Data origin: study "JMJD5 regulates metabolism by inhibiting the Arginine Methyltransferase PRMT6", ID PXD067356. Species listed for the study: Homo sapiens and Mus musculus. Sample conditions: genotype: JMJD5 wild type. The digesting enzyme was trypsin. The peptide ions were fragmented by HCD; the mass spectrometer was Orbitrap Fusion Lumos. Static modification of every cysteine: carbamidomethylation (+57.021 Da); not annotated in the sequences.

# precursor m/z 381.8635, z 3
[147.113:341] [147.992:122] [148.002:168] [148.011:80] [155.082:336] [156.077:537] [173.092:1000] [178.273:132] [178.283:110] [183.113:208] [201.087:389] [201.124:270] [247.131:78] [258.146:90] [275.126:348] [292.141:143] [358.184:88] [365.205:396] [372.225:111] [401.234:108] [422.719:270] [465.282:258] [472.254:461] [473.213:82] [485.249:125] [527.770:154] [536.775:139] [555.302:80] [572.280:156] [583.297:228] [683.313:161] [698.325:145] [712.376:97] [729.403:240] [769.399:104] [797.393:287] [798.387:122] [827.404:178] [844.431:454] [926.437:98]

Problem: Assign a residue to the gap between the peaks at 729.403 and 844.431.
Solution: The difference is 115.028, which corresponds to aspartate (D), residue mass 115.027.

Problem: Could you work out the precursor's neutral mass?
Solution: The value is 1142.569 Da, the product of (m/z − 1.00728) and 3.

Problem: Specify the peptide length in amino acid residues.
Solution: 10 residues long.

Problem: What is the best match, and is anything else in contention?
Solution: AEVDNRSPQK
Match probability: 0.99

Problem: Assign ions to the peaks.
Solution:
147.113: y1
372.225: y3
729.403: y6
365.205: y6²⁺
844.431: y7
422.719: y7²⁺
472.254: y8²⁺
536.775: y9²⁺
358.184: y9³⁺
201.087: b2
258.146: y2-NH3
712.376: y6-NH3
827.404: y7-NH3
527.770: y9-H2O²⁺
173.092: a2
473.213: int. DNRS
485.249: int. VDNR